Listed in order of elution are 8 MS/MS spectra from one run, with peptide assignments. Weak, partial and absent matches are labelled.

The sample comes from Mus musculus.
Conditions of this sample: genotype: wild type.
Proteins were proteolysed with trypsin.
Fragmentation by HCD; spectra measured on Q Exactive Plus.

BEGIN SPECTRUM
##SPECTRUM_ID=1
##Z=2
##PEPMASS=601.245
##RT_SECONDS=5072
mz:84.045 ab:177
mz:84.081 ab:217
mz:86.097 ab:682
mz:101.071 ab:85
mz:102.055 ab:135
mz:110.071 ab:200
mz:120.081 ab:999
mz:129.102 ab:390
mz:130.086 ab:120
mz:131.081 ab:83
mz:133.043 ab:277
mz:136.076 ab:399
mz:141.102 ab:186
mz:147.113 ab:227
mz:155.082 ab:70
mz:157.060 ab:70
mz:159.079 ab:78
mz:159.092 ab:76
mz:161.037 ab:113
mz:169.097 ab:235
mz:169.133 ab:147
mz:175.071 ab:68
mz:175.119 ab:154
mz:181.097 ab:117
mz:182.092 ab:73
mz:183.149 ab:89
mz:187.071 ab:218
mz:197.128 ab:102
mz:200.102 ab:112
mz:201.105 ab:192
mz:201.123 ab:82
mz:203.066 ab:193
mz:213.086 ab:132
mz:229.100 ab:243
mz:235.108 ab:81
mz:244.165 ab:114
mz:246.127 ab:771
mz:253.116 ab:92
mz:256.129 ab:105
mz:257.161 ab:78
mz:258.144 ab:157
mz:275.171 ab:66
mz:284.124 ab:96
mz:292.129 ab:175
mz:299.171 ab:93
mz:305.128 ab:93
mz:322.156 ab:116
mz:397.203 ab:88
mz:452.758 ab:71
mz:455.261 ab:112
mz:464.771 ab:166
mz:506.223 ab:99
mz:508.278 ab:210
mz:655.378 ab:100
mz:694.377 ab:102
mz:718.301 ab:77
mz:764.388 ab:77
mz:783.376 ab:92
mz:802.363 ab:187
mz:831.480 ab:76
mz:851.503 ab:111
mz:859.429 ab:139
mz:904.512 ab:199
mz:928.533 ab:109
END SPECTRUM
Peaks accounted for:
* 84.05 = imm. Q-NH3
* 101.07 = imm. Q
* 120.08 = imm. F
* 133.04 = imm. C(cam)
* 136.08 = imm. Y
* 235.11 = y2-H2O
* 253.12 = y2
* 292.13 = b2
* 506.22 = b4
* 718.30 = b6
Hits:
1. YQVDPDAC(+57.02)FS, 0.65
Neutral mass: 1200.475 Da

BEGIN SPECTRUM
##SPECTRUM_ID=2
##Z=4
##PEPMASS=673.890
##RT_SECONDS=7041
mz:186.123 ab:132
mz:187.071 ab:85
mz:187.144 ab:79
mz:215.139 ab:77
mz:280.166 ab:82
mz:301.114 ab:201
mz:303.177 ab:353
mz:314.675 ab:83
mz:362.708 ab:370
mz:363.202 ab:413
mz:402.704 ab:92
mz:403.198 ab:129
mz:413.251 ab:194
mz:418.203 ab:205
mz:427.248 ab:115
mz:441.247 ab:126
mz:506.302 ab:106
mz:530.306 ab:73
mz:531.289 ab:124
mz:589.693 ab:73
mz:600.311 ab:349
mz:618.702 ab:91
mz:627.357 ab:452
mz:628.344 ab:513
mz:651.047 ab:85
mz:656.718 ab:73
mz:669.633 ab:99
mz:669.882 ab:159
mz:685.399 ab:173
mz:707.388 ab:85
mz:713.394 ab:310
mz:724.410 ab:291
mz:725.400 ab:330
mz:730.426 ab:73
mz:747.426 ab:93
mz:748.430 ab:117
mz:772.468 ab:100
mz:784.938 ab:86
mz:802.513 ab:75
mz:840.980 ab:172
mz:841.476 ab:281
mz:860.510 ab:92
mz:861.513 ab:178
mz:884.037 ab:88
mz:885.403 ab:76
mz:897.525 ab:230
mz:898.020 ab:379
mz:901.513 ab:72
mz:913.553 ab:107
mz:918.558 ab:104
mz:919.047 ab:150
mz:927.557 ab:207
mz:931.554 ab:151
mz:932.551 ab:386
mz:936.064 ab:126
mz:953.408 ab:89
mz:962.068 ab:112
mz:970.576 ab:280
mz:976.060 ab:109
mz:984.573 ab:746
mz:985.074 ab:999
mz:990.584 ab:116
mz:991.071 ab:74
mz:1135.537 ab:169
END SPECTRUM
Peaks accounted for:
* 303.18 = y3
* 362.71 = y7^2
* 441.25 = b7-H2O^2
* 530.31 = y5
* 600.31 = b5
* 627.36 = y6
* 669.63 = precursor-NH3^4
* 669.88 = precursor-NH3^4 iso1
* 685.40 = a6
* 707.39 = y7-NH3
* 713.39 = b6
* 724.41 = y7
* 840.98 = y15^2
* 841.48 = y15^2 iso1
* 897.53 = y16^2
* 898.02 = y16^2 iso1
* 919.05 = b15-H2O^2
* 976.06 = b16-H2O^2
* 985.07 = b16^2
* 990.58 = y17^2
Hits:
1. RVESQLK(+58.01)ILIRPLYSNPPLNGAR, 0.40
Neutral mass: 2691.531 Da

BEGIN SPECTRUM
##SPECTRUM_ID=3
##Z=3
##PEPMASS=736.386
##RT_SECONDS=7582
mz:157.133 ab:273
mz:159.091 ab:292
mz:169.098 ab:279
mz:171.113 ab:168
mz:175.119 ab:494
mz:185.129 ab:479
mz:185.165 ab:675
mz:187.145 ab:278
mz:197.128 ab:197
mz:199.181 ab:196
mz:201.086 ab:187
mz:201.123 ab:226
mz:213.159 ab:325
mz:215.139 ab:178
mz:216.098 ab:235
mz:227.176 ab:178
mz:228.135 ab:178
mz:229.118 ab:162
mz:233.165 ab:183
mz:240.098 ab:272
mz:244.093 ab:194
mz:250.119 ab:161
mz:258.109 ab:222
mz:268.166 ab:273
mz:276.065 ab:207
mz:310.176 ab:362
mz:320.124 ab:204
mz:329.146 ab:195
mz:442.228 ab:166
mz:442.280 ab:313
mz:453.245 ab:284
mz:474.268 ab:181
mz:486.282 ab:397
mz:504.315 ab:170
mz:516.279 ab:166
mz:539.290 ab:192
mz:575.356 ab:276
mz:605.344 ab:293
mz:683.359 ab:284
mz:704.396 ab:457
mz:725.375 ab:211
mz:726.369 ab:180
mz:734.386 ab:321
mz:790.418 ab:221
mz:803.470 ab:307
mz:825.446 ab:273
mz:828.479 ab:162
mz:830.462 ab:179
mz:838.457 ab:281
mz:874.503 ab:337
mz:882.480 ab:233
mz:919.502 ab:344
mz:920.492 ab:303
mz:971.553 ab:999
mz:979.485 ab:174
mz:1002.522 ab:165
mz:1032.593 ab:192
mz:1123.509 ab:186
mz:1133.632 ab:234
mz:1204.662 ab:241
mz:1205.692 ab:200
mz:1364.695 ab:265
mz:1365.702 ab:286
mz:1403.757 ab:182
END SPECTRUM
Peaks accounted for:
* 185.17 = a2
* 213.16 = b2
* 268.17 = internal PAV
* 320.12 = internal GFD
* 486.28 = y9^2
* 504.32 = y4
* 575.36 = y5
* 704.40 = y6
* 803.47 = y7
* 874.50 = y8
* 971.55 = y9
* 1123.51 = b10
* 1403.76 = y13
Hits:
1. LVSQDNFGFDLPAVEAATK(+57.02)K, 0.35
Neutral mass: 2206.136 Da

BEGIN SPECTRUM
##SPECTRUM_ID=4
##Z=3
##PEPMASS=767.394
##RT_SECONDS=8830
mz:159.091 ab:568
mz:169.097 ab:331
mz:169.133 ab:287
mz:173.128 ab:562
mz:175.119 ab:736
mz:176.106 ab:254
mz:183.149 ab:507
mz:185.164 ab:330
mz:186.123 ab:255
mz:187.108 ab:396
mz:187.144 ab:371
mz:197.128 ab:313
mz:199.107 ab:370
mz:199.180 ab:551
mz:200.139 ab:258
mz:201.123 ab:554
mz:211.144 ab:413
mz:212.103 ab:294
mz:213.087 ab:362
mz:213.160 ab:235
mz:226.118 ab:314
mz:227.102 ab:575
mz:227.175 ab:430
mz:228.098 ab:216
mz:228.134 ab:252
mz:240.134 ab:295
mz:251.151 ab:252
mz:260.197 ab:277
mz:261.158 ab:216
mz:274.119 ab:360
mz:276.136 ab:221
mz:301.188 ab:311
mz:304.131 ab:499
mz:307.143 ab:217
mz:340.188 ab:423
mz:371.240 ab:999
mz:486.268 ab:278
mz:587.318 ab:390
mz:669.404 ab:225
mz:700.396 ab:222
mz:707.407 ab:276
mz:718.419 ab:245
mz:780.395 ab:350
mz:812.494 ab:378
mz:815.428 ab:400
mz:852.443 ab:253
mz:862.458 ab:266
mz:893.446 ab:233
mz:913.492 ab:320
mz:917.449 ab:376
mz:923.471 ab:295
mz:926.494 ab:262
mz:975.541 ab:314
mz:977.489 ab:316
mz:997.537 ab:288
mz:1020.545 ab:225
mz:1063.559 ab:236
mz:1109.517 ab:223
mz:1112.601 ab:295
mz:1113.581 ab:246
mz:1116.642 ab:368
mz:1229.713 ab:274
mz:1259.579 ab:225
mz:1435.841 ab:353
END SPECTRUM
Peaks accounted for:
* 183.15 = a2
* 211.14 = b2
* 307.14 = y2
* 340.19 = b3
* 780.40 = y7
* 917.45 = y8
* 923.47 = y17^2
Hits:
1. IPELSGPAFLQDIHSVSSLC(+57.02)K at M+2, 0.50
2. IPELSGPAFLQ(+0.98)DIHSVSSLC(+57.02)K at M+1, 0.30
Neutral mass: 2299.160 Da (M+2 peak)

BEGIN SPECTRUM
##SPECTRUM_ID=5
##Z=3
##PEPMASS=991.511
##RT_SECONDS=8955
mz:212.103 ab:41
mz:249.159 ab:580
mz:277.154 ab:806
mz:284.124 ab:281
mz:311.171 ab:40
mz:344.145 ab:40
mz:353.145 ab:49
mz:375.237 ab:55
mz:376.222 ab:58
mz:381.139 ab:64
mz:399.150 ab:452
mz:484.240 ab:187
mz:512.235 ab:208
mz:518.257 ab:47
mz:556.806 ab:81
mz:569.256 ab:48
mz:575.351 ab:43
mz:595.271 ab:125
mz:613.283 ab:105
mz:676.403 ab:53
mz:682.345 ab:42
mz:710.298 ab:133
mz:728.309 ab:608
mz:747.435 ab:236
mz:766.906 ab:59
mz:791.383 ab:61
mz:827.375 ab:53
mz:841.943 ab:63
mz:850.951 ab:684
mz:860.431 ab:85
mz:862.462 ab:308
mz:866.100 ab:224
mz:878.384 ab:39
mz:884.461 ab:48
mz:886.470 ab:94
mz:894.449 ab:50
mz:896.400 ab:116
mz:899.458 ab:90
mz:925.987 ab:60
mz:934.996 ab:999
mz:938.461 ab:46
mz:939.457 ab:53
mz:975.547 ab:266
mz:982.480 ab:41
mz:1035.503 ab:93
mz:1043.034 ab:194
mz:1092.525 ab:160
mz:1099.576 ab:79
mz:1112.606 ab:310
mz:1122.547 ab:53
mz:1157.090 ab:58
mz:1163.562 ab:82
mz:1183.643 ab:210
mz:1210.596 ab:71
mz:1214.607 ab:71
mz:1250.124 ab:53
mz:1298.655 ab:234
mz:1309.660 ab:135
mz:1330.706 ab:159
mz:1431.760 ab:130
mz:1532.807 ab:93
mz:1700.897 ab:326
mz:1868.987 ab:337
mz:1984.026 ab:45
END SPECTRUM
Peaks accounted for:
* 212.10 = b3
* 766.91 = y13^2
* 841.94 = y15-H2O^2
* 850.95 = y15^2
* 1309.66 = y25^2
* 1532.81 = y13
* 1700.90 = y15
Hits:
1. GPGAAAVAAAGSFWGPARLPSRLGC(+57.02)LGM(+15.99)TR at M+1, 0.60
Neutral mass: 2971.511 Da (M+1 peak)

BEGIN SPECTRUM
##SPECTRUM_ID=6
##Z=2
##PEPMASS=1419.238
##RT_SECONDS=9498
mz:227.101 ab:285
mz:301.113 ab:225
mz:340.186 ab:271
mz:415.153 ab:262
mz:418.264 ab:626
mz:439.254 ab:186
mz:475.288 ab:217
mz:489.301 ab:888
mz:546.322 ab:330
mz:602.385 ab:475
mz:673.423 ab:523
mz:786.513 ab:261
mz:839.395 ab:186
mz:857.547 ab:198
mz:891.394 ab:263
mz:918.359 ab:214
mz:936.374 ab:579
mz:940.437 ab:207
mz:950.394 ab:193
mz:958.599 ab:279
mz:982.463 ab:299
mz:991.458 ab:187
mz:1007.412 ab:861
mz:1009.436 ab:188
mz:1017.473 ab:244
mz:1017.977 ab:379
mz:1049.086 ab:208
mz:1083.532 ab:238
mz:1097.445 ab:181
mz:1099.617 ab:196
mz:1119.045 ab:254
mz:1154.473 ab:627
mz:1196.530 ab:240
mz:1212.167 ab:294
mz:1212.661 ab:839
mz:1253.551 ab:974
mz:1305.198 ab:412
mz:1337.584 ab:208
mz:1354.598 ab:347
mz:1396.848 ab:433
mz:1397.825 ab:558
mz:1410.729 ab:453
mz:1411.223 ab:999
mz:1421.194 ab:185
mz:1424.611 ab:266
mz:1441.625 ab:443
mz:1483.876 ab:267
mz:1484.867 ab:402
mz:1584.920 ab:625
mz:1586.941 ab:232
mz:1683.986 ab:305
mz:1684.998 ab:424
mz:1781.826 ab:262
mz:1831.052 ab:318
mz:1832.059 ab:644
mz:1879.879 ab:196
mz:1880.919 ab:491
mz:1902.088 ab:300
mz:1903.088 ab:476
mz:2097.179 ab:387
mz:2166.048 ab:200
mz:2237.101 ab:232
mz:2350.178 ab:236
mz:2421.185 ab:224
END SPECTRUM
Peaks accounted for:
* 227.10 = internal PE
* 301.11 = b3
* 340.19 = internal PEI
* 415.15 = b4
* 418.26 = y4
* 439.25 = internal PEIV
* 489.30 = y5
* 602.39 = y6
* 673.42 = y7
* 786.51 = y8
* 857.55 = y9
* 918.36 = b8-H2O
* 936.37 = b8
* 940.44 = b17^2
* 958.60 = y10
* 982.46 = b18-NH3^2
* 1007.41 = b9
* 1017.47 = b19-H2O^2
* 1017.98 = b19-NH3^2
* 1154.47 = b10
* 1212.17 = y23^2
* 1253.55 = b11
* 1337.58 = b12-NH3
* 1354.60 = b12
* 1396.85 = y14
* 1410.73 = precursor-NH3^2
* 1411.22 = precursor-NH3^2 iso1
* 1424.61 = b13-NH3
* 1441.63 = b13
* 1483.88 = y15
* 1484.87 = y15 iso1
* 1584.92 = y16
* 1683.99 = y17
* 1685.00 = y17 iso1
* 1831.05 = y18
* 1832.06 = y18 iso1
* 1879.88 = b17
* 1902.09 = y19
* 1903.09 = y19 iso1
Hits:
1. NDANPETH(+57.02)AFVTSPEIVTALAIAGTLK, 0.60
2. NDANPE(+57.02)THAFVTSPEIVTALAIAGTLK, 0.10
Neutral mass: 2836.461 Da

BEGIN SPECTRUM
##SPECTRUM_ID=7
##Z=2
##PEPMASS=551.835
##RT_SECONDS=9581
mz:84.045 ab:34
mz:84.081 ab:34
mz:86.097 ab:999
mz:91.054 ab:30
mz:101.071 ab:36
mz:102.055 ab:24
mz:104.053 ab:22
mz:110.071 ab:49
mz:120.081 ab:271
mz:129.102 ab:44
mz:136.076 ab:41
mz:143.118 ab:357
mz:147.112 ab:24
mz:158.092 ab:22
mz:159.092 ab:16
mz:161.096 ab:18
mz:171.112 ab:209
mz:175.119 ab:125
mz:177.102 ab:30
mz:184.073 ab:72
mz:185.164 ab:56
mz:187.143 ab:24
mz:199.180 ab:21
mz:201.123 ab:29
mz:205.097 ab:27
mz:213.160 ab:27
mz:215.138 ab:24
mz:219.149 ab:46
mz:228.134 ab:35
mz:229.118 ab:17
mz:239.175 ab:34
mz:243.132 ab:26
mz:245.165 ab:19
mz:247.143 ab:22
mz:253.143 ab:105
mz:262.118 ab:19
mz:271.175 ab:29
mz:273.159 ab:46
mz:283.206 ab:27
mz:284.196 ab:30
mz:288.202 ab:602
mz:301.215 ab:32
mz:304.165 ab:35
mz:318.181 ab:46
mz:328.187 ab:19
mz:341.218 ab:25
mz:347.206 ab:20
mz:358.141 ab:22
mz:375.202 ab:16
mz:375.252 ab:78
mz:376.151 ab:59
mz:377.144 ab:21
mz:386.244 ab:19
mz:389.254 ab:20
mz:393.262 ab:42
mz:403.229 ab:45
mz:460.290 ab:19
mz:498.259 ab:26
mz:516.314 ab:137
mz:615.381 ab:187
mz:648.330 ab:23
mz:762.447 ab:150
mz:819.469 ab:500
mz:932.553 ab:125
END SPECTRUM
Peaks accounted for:
* 86.10 = imm. L/I
* 120.08 = imm. F
* 143.12 = a2
* 158.09 = y1-NH3
* 171.11 = b2
* 175.12 = y1
* 177.10 = internal GF-CO
* 185.16 = internal VL-CO
* 201.12 = internal LD-CO
* 205.10 = internal GF
* 213.16 = internal VL
* 219.15 = internal FV-CO
* 229.12 = internal LD
* 247.14 = internal FV
* 271.18 = y2-NH3
* 284.20 = b3
* 288.20 = y2
* 304.17 = internal GFV
* 318.18 = internal LGF
* 328.19 = internal VLD
* 341.22 = b4
* 403.23 = y3
* 516.31 = y4
* 615.38 = y5
* 762.45 = y6
* 819.47 = y7
* 932.55 = y8
Hits:
1. GLLGFVLDLR, 0.99
Protein's organism: Mus musculus; Neutral mass: 1101.655 Da

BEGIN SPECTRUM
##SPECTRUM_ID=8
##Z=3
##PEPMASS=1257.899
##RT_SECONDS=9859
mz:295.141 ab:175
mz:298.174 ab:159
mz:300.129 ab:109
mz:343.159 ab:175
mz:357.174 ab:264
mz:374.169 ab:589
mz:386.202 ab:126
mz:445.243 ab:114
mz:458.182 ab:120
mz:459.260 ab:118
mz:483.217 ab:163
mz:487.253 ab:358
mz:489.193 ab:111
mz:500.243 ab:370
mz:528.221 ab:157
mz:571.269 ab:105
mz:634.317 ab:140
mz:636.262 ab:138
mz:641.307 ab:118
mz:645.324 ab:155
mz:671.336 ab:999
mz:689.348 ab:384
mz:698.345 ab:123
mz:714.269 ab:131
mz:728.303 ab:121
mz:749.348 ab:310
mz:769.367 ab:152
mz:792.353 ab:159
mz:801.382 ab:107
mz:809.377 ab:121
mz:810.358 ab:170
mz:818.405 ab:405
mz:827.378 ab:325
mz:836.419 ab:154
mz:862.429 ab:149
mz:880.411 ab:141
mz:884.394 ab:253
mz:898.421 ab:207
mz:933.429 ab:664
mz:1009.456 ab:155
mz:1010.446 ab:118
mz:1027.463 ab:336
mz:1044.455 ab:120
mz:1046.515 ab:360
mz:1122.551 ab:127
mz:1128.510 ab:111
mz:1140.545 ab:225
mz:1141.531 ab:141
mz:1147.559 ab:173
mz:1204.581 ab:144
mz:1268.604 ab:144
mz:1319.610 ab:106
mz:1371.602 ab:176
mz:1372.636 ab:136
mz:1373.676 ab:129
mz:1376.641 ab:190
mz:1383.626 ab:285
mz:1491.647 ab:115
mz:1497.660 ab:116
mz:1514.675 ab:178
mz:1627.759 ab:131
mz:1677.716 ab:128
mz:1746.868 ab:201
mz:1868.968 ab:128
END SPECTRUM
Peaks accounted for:
* 792.35 = b17-NH3^2
* 827.38 = y17^2
* 884.39 = y18^2
* 1128.51 = y23^2
* 1268.60 = b13
* 1497.66 = y16
Hits:
1. VQRPEDASGGSSPSGTSKSDANRASSGGGGGGLMEEM(+15.99)NK at M+3, 0.30
2. VQRPEDASGGSSPSGTSKSDANRASSGGGGGGLM(+15.99)EEMNK at M+3, 0.25
Neutral mass: 3770.675 Da (M+3 peak)